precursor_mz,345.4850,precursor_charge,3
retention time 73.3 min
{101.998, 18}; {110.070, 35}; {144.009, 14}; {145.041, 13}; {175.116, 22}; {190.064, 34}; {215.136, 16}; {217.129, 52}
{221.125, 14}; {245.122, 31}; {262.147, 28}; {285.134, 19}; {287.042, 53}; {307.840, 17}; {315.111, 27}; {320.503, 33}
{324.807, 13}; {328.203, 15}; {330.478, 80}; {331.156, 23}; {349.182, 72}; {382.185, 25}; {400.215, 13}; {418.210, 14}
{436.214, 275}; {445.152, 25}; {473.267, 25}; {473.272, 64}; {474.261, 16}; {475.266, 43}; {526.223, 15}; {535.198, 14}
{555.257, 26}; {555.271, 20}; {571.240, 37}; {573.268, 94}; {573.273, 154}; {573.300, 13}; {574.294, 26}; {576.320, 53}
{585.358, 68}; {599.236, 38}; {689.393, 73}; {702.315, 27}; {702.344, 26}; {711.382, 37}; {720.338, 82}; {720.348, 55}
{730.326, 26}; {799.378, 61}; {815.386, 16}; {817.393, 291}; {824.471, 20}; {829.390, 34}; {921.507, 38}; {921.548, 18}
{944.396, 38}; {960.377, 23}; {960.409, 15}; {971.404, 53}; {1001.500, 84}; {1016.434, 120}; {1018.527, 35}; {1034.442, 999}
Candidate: [Carbamidomethyl]-C[Carbamidomethyl]PFHSSSR [good, 90%]
Mods: carbamidomethylation on the N-terminus and carbamidomethylation on C1
Chemical formula: C42H63N15O14S
Share of listed intensity explained: 58%
Bonds covered: 7 of 7
Source protein: Catalase (katA, P77872)
Location: 361-368
Organism: Helicobacter pylori
Order taken from the database: none
Fragment assignments: {"1034.44": "p", "817.39": "y7", "436.21": "y4", "573.27": "y5", "720.34": "y6", "349.18": "y3", "799.38": "y7-H2O", "599.24": "b4", "571.24": "a4", "110.07": "immonium H", "190.06": "a1", "245.12": "y2-NH3", "262.15": "y2", "315.11": "b2", "555.26": "y5-H2O", "382.19": "internal PFH", "175.12": "y1"}

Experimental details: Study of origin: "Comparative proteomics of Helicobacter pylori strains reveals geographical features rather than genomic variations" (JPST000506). Sample details: organism: Helicobacter pylori. The protein sample was treated with trypsin for digestion.